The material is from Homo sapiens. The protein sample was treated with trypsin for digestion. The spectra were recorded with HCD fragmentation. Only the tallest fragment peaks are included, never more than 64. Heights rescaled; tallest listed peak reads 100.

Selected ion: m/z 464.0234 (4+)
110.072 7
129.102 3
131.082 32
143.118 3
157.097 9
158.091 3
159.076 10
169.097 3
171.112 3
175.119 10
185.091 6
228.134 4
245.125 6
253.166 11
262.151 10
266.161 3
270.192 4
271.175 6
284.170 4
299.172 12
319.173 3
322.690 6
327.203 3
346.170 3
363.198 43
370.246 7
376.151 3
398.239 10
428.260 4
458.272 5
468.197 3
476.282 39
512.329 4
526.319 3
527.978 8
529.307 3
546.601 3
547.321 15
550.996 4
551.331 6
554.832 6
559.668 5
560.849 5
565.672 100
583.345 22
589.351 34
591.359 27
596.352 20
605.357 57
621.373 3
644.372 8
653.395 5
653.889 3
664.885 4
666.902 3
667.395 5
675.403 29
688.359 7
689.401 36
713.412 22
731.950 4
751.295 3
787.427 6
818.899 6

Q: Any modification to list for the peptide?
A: None.

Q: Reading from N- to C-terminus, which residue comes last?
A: R, that is, arginine.

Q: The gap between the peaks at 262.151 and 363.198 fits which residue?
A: Between the peaks lies a gap of 101.047, matching threonine (T), for which the residue mass is 101.048.

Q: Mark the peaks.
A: 175.119 y(1) +R, 262.151 y(2) +S, 363.198 y(3) +T, 476.282 y(4) +L, 547.321 y(5) +A, 644.372 y(6) +P, 322.690 y(6)^2, 621.373 y(12)^2, 664.885 y(13)^2 +S, 713.412 y(14)^2 +P, 527.978 y(15)^3 +R, 565.672 y(16)^3 +L, 589.351 y(17)^3 +A, 159.076 b(2) +SA, 428.260 b(4) +LR, 526.319 b(10)^2, 554.832 b(11)^2 +G, 605.357 b(12)^2 +T, 653.889 b(13)^2 +P, 689.401 b(14)^2 +A, 158.091 y(1)-NH3, 245.125 y(2)-NH3, 346.170 y(3)-NH3, 458.272 y(4)-H2O, 529.307 y(5)-H2O, 596.352 b(12)-H2O^2, 131.082 a(2), 143.118 internal GL-CO, 157.097 internal PS-CO, 169.097 internal PA, 171.112 internal GL, 185.091 internal PS, 270.192 internal LR

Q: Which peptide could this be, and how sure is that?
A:
1. SALRPSGLRLGTPALTSR [0.99]

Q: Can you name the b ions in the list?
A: b2, b4, b10, b11, b12, b13 and b14.

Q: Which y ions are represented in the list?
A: y1, y2, y3, y4, y5, y6, y12, y13, y14, y15, y16 and y17.